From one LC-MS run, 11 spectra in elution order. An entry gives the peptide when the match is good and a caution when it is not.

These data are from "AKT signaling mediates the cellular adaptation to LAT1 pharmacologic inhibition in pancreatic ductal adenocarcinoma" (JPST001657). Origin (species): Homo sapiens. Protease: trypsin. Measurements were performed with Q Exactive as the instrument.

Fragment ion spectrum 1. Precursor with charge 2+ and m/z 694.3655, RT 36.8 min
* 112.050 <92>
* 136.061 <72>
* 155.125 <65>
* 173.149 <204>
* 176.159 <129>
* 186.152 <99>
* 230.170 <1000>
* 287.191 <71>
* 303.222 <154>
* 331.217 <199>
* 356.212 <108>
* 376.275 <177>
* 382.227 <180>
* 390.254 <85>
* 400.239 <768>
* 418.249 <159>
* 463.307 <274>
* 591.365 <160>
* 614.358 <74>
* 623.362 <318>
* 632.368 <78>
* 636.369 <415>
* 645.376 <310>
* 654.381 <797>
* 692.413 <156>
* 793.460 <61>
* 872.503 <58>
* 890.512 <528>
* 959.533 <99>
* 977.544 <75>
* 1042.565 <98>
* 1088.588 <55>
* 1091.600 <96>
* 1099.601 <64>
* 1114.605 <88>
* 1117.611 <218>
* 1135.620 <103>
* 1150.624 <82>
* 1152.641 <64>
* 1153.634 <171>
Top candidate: (+229.16)-TS(+79.97)PTTQSK(+229.16)
Certainty: confident
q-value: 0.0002; Organism: Homo sapiens
Annotation: whole tag = 230.17; a1 = 303.22; b1 = 331.22; y1 = 376.28; b2-H3PO4 = 400.24; y2 = 463.31; y3 = 591.37; p-H3PO4²⁺ = 645.38; y4 = 692.41; y5 = 793.46; y6-H2O = 872.50; y6 = 890.51; y7-H3PO4 = 959.53

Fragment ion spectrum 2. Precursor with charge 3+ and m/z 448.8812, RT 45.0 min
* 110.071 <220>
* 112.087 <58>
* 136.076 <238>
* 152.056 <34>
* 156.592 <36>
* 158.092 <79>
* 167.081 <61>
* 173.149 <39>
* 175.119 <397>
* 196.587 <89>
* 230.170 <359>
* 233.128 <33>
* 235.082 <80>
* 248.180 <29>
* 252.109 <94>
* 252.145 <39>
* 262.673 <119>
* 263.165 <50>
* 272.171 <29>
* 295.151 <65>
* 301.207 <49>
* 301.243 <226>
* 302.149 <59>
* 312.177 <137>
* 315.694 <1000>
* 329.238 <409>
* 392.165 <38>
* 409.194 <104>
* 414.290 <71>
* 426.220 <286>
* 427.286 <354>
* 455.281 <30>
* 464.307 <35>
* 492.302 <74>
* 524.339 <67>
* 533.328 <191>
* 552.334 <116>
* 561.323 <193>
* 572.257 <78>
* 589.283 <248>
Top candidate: (+229.16)-VYS(+79.97)PYNHR
Certainty: confident
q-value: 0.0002; Organism: Homo sapiens
Annotation: immonium H = 110.07; immonium R-NH3 = 112.09; immonium Y = 136.08; y2²⁺ = 156.59; y1-NH3 = 158.09; y1 = 175.12; whole tag = 230.17; int(NH) = 252.11; a1 = 301.24; y2 = 312.18; b1 = 329.24; y3-NH3 = 409.19; y3 = 426.22; a2 = 464.31; b2 = 492.30; b3-H3PO4 = 561.32; y4-NH3 = 572.26; y4 = 589.28

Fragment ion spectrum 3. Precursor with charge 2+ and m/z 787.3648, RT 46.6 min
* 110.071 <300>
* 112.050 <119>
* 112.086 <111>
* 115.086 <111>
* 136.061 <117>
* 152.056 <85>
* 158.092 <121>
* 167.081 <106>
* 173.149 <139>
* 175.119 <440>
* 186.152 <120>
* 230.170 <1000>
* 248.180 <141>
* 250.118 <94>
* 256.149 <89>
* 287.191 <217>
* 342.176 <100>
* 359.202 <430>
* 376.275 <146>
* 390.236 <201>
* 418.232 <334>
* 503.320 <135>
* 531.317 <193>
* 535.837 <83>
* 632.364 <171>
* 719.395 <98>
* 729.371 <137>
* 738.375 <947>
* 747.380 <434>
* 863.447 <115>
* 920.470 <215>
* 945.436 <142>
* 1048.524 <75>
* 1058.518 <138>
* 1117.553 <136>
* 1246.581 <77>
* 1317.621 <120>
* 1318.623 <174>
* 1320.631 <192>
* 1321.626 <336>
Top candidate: (+229.16)-GMLTSSGGQS(+79.97)PSR
Certainty: confident
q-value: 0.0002; Organism: Homo sapiens
Annotation: immonium R-NH3 = 112.09; y1-NH3 = 158.09; y1 = 175.12; whole tag = 230.17; b1 = 287.19; y3-NH3 = 342.18; y3 = 359.20; a2 = 390.24; b2 = 418.23; a3 = 503.32; b3 = 531.32; b4 = 632.36; b5 = 719.40; p-H3PO4²⁺ = 738.38; b7 = 863.45; b8 = 920.47; y10-H3PO4 = 945.44; b9 = 1048.52; y11-H3PO4 = 1058.52; b10-H3PO4 = 1117.55

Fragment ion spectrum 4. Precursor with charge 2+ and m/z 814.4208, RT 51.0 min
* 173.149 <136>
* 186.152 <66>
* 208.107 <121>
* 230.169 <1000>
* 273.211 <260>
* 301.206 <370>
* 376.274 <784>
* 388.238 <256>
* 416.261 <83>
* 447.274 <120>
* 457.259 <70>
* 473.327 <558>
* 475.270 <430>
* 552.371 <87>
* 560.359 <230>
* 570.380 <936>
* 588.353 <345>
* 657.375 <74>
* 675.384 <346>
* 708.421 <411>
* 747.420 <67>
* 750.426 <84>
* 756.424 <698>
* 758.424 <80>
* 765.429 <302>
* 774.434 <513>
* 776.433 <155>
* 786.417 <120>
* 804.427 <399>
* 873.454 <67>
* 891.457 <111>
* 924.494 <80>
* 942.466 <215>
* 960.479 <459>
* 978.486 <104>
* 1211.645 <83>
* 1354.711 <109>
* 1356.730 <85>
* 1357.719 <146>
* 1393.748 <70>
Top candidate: (+229.16)-ASSLSESS(+79.97)PPK(+229.16)
Certainty: confident
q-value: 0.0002; Organism: Homo sapiens
Annotation: whole tag = 230.17; a1 = 273.21; b1 = 301.21; y1 = 376.27; b2 = 388.24; a3 = 447.27; b3-H2O = 457.26; y2 = 473.33; b3 = 475.27; y3-H2O = 552.37; a4 = 560.36; y3 = 570.38; b4 = 588.35; b5-H2O = 657.38; b5 = 675.38; p-H3PO4²⁺ = 765.43; a6 = 776.43; b6-H2O = 786.42; b6 = 804.43; b7-H2O = 873.45; b7 = 891.46; b8-H3PO4 = 960.48

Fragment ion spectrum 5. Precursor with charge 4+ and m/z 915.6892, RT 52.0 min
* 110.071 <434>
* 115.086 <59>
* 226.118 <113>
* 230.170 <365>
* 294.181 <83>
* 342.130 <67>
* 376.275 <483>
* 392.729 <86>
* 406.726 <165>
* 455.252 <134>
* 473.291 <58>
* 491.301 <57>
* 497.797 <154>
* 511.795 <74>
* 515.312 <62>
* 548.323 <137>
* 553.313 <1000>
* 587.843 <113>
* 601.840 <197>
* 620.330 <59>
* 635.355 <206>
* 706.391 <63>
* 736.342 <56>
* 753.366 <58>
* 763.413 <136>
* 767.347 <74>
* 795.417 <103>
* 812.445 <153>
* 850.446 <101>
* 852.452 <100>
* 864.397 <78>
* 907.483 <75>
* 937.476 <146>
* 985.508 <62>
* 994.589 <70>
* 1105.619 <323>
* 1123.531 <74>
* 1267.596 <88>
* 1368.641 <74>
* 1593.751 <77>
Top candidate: (+229.16)-ERPAEPLT(+79.97)PPPSYGHQPQTGSGESSGASGDK(+229.16)
Certainty: confident
Organism: Homo sapiens
Annotation: immonium H = 110.07; int(QP) = 226.12; whole tag = 230.17; y1 = 376.28; b5²⁺ = 406.73; b6²⁺ = 455.25; y2-H2O = 473.29; y2 = 491.30; b7²⁺ = 511.80; b2 = 515.31; y3 = 548.32; b8-H3PO4²⁺ = 553.31; b9-H3PO4²⁺ = 601.84; y4 = 635.36; y5 = 706.39; y6 = 763.41; b5-NH3 = 795.42; b5 = 812.45; y7 = 850.45; b14-H3PO4²⁺ = 852.45; y8 = 937.48; b8-H3PO4 = 1105.62; y10 = 1123.53; y12 = 1267.60; y13 = 1368.64; y15 = 1593.75

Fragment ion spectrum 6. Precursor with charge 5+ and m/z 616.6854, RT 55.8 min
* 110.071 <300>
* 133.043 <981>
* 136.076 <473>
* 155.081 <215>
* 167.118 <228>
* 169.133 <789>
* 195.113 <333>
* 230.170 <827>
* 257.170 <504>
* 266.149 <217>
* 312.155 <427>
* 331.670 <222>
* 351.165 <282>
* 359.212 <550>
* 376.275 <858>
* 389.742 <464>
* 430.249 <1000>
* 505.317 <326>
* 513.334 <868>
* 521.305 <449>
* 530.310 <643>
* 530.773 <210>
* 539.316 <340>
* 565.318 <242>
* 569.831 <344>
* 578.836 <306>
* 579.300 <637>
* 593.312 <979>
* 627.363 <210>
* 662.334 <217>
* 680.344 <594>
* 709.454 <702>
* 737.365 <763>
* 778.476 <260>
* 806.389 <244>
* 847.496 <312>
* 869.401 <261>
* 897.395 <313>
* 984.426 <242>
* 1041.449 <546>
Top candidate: (+229.16)-EAYSGC(+57.02)SGPVDSEC(+57.02)PPPPSS(+79.97)PVHK(+229.16)
Certainty: confident
Organism: Homo sapiens
Annotation: immonium H = 110.07; immonium C(cam) = 133.04; immonium Y = 136.08; int(GP) = 155.08; int(PP-CO) = 167.12; int(PP) = 195.11; whole tag = 230.17; y2²⁺ = 257.17; int(PVD) = 312.16; b1 = 359.21; y1 = 376.28; y5-H3PO4²⁺ = 389.74; b2 = 430.25; y2 = 513.33; y8-H3PO4²⁺ = 530.31; y7²⁺ = 530.77; a3 = 565.32; y9-H3PO4²⁺ = 578.84; y8²⁺ = 579.30; b3 = 593.31; y10-H3PO4²⁺ = 627.36; b4-H2O = 662.33; b4 = 680.34; y4 = 709.45; b5 = 737.37; y5-H3PO4 = 778.48; a6 = 869.40; b6 = 897.40; b7 = 984.43; b8 = 1041.45

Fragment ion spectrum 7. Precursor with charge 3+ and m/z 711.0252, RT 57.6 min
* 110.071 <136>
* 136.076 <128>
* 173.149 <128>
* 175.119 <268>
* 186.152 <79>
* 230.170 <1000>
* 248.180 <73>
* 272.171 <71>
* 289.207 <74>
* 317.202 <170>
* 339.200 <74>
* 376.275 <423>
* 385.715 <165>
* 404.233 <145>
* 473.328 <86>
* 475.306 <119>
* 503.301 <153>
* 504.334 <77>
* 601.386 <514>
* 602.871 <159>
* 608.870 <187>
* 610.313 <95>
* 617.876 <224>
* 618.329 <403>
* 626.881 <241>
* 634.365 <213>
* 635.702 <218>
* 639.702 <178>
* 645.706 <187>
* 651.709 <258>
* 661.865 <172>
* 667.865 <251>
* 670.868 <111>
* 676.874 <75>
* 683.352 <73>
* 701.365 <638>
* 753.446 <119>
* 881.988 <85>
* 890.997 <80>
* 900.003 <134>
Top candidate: (+229.16)-SSVDT(+79.97)PPRLST(+79.97)PQK(+229.16)
Certainty: leaning
Lower-ranked matches: (+229.16)-SSVDT(+79.97)PPRLS(+79.97)TPQK(+229.16) (doubtful)
Organism: Homo sapiens
Annotation (top candidate): whole tag = 230.17; a1 = 289.21; b1 = 317.20; y1 = 376.28; b2 = 404.23; a3 = 475.31; b3 = 503.30; y2 = 504.33; y3 = 601.39; y9-H3PO4²⁺ = 617.88; b4 = 618.33; b5-H3PO4 = 701.37

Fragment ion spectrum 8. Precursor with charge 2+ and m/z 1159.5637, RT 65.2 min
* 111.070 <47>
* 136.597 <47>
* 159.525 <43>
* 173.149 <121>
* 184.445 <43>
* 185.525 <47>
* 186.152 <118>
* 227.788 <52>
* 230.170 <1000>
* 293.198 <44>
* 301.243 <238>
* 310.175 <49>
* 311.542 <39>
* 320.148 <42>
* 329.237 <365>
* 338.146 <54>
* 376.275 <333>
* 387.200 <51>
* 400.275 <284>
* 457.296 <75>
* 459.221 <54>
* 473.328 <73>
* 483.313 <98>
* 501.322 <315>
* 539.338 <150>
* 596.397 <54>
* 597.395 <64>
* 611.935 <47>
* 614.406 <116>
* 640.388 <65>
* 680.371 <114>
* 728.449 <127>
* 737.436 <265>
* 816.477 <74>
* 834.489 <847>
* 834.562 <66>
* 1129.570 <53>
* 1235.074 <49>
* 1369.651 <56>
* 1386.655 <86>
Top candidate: (+229.16)-VATLNSEEES(+79.97)DPPTYK(+229.16)
Certainty: tentative
Lower-ranked matches: (+229.16)-VATLNS(+79.97)EEESDPPTYK(+229.16) (tentative)
Organism: Homo sapiens
Annotation (top candidate): whole tag = 230.17; a1 = 301.24; b1 = 329.24; y1 = 376.28; b2 = 400.28; int(PPTY) = 459.22; a3 = 473.33; b3-H2O = 483.31; b3 = 501.32; y2 = 539.34; b4-H2O = 596.40; b4 = 614.41; y3 = 640.39; b5 = 728.45; y4 = 737.44; y5-H2O = 816.48; y5 = 834.49; b11-H3PO4 = 1386.66

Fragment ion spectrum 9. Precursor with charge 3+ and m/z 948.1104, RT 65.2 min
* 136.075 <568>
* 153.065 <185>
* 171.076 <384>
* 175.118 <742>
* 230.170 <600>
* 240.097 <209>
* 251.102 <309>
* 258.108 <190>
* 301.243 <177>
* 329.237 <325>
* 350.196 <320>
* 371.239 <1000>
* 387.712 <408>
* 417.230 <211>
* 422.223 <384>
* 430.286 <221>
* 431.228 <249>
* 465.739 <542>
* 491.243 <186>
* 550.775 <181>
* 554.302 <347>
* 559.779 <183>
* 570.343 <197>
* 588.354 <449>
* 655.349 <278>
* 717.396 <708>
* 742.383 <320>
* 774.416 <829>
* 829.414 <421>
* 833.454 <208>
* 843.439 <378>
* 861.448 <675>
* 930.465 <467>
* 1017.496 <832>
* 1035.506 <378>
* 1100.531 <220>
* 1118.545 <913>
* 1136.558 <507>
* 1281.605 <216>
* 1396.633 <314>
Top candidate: (+229.16)-VTGTEGSSSTLVDYTSTSSTGGS(+79.97)PVR
Certainty: confident
Organism: Homo sapiens
Annotation: immonium Y = 136.08; y1 = 175.12; whole tag = 230.17; a1 = 301.24; b1 = 329.24; y3 = 371.24; b2 = 430.29; y10-H3PO4²⁺ = 465.74; y6-H3PO4 = 554.30; y12-H3PO4²⁺ = 559.78; b4-H2O = 570.34; b4 = 588.35; y7-H3PO4 = 655.35; b5 = 717.40; y8-H3PO4 = 742.38; b6 = 774.42; y9-H3PO4 = 829.41; a7 = 833.45; b7-H2O = 843.44; b7 = 861.45; b8-H2O = 930.47; b9-H2O = 1017.50; b9 = 1035.51; b10-H2O = 1118.55; b10 = 1136.56; y13-H3PO4 = 1281.61; y14-H3PO4 = 1396.63

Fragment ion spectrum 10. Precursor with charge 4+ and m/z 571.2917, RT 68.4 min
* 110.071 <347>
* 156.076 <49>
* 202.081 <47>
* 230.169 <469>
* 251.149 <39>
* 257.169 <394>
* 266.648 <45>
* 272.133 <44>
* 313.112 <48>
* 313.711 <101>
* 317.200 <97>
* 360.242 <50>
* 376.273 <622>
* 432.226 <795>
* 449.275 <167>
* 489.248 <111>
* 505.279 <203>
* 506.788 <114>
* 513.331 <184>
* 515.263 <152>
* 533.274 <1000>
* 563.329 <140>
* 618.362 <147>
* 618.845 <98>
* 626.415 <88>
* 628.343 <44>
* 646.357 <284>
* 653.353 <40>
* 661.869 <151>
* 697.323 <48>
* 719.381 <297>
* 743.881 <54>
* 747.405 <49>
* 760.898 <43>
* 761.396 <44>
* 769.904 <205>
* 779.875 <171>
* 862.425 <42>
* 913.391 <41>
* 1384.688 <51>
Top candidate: (+229.16)-SDTLTDS(+79.97)QIDRDLHK(+229.16)
Certainty: confident
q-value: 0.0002; Organism: Homo sapiens
Annotation: immonium H = 110.07; whole tag = 230.17; int(LH) = 251.15; y2²⁺ = 257.17; int(DR) = 272.13; y3²⁺ = 313.71; b1 = 317.20; y1 = 376.27; b2 = 432.23; y5²⁺ = 449.28; a3 = 505.28; y6²⁺ = 506.79; y2 = 513.33; b3-H2O = 515.26; b3 = 533.27; y7²⁺ = 563.33; a4 = 618.36; y8-NH3²⁺ = 618.85; y3 = 626.42; b4-H2O = 628.34; b4 = 646.36; y9-H3PO4²⁺ = 661.87; y10-H3PO4²⁺ = 719.38; b5 = 747.41; y11-H3PO4²⁺ = 769.90; b12-H3PO4²⁺ = 779.88; b6 = 862.43

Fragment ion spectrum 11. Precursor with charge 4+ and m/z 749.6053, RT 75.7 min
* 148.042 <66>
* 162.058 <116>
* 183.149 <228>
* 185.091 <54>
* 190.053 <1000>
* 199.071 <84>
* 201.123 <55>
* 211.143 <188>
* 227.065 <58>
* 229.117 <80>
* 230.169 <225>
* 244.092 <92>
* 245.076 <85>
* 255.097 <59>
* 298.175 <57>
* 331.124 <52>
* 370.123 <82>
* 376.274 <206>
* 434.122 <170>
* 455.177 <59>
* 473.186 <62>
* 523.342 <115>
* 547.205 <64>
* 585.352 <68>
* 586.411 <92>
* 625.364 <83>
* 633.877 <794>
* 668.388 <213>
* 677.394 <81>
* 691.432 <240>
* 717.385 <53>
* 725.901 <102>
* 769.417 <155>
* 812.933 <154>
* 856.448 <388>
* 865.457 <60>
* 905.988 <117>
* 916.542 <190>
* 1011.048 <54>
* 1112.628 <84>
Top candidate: (+42.01)-M(+15.99)EDLDQSPLVSSSDS(+79.97)PPRPQPAFK(+229.16)
Certainty: confident
Organism: Homo sapiens
Annotation: a1 = 162.06; int(PL-CO) = 183.15; int(SP) = 185.09; b1 = 190.05; int(DL-CO) = 201.12; int(PL) = 211.14; int(ED-H2O) = 227.07; int(DL) = 229.12; whole tag = 230.17; int(DQ) = 244.09; int(ED) = 245.08; b2-CH4SO = 255.10; int(SPL) = 298.18; int(DQS) = 331.12; b3-CH4SO = 370.12; y1 = 376.27; b3 = 434.12; int(EDLD) = 473.19; y2 = 523.34; b4 = 547.21; y8²⁺ = 585.35; y9-NH3²⁺ = 625.36; y9²⁺ = 633.88; y10-H3PO4²⁺ = 668.39; y4 = 691.43; y11-H3PO4²⁺ = 725.90; y12-H3PO4²⁺ = 769.42; y13-H3PO4²⁺ = 812.93; y14-H3PO4²⁺ = 856.45; y15-H3PO4²⁺ = 905.99; y6 = 916.54; y17-H3PO4²⁺ = 1011.05